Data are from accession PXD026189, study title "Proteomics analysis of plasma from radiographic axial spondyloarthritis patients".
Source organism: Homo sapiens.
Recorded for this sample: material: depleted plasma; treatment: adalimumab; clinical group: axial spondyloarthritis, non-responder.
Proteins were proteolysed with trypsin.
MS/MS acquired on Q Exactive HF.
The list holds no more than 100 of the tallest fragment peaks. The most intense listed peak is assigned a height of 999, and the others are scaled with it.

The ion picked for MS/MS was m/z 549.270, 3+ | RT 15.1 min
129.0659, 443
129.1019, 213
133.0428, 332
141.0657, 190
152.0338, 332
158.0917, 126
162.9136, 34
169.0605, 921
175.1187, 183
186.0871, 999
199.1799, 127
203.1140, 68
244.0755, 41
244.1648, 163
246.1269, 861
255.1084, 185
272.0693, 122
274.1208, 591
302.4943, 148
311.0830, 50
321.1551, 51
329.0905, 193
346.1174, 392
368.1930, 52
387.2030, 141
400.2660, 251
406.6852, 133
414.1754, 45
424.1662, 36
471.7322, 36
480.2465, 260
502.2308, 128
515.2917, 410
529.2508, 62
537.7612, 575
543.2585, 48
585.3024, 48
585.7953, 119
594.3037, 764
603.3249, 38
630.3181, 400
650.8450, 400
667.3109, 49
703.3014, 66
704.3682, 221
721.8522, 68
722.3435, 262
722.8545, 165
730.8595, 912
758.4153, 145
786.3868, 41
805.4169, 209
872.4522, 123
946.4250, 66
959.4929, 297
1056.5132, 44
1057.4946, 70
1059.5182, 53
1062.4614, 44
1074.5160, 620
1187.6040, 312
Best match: GQC[Carbamidomethyl]IIN[Deamidated]SNKDDRPK
ID confidence: 99%
Mods: carbamidomethylation on C3 and deamidation on N6
Bonds covered: 11 of 13
Protein match: Afamin (AFM, P43652)
Protein's organism: Homo sapiens
Precursor neutral mass: 1644.788 Da
Fragment annotation:
  186.09 b(2)
  169.06 b(2)-NH3
  730.86 y(12)++
  246.13 internal C[Carbamidomethyl]I-CO
  594.30 y(10)++
  1074.52 y(9)
  274.12 internal C[Carbamidomethyl]I
  537.76 y(9)++
  515.29 y(4)
  650.85 y(11)++
  630.32 y(5)
  346.12 b(3)
  133.04 immonium C(cam)
  1187.60 y(10)
  959.49 y(8)
  722.34 y(12)-NH3++
  480.25 y(8)++
  400.27 y(3)
  129.10 y(1)-H2O
  329.09 b(3)-NH3
  244.16 y(2)
  758.42 y(6)
  387.20 internal C[Carbamidomethyl]II
  502.23 internal C[Carbamidomethyl]IIN[Deamidated]
  158.09 a(2)
  872.45 y(7)
  585.80 y(10)-NH3++
  1057.49 y(9)-NH3
  721.85 y(12)-H2O++
  529.25 y(9)-NH3++
  585.30 y(10)-H2O++
  1056.51 y(9)-H2O
  471.73 y(8)-NH3++